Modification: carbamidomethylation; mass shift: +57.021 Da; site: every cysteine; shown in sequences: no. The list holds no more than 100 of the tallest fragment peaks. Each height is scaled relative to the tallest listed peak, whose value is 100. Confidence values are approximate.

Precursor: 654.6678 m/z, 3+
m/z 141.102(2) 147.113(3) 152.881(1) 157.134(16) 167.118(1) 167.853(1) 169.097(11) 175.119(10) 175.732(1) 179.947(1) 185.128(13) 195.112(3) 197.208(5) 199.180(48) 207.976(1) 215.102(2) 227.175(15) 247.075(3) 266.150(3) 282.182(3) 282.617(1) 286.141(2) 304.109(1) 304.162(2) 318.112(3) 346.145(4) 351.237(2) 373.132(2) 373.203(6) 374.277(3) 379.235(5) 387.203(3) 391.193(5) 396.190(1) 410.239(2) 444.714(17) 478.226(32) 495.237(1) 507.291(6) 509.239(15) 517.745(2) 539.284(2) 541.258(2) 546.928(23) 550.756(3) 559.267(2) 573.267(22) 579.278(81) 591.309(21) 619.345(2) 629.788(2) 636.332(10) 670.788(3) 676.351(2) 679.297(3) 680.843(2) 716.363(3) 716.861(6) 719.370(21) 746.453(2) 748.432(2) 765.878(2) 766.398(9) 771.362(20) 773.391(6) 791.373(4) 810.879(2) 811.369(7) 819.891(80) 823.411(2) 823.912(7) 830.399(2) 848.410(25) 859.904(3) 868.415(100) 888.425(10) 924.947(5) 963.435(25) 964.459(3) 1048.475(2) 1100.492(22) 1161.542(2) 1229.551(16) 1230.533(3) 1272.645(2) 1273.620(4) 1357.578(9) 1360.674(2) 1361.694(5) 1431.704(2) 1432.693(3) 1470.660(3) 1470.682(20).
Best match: ILPPALQEHDEQISSER [99%]
Modified residues: none | Formula: C84H136N24O30 | Theoretical neutral mass: 1960.9854 Da | Explained intensity: 76% | Cleavages seen: 16 of 16 | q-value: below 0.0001 | Source protein: UBA domain-containing protein (SMACR_07551, A0A8S8ZZB0) | Species: Sordaria macrospora | Observed mass: 1960.982 Da
Peak annotations:
ion	m/z
y15^2+	868.415
y15^3+	579.278
y14^2+	819.891
a2	199.180
y4	478.226
y7	848.410
y8	963.435
y14^3+	546.928
y9	1100.492
y5	591.309
y6	719.370
y12	1470.682
y13^2+	771.362
internal AL-CO	157.134
y10	1229.551
b2	227.175
internal AL	185.128
internal PA	169.097
y1	175.119
internal PPALQE	636.332
y14-NH3^2+	811.369
internal PPALQ	507.291
y3	391.193
y16^2+	924.947
internal LPPA	379.235
y11-NH3^2+	670.788
y9^2+	550.756
internal PP	195.112
internal PPA	266.150
y15-NH3^2+	859.904
y11^2+	679.297
internal PAL	282.182
internal PALQ	410.239
internal PALQE	539.284
y14-H2O^2+	810.879
y7-H2O	830.399
internal PA-CO	141.102
internal DEQ	373.132
y2	304.162
internal PP-CO	167.118

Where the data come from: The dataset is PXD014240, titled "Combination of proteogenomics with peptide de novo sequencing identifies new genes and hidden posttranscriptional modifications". Biological source: Sordaria macrospora. Conditions of this sample: strain: R19027 (wild type); genotype: wild type; genome: PRJNA391581; material: mycelium; time: 7 days; medium: BMM liquid medium; method: trypsin digestion, pH 8. Proteins were proteolysed with trypsin.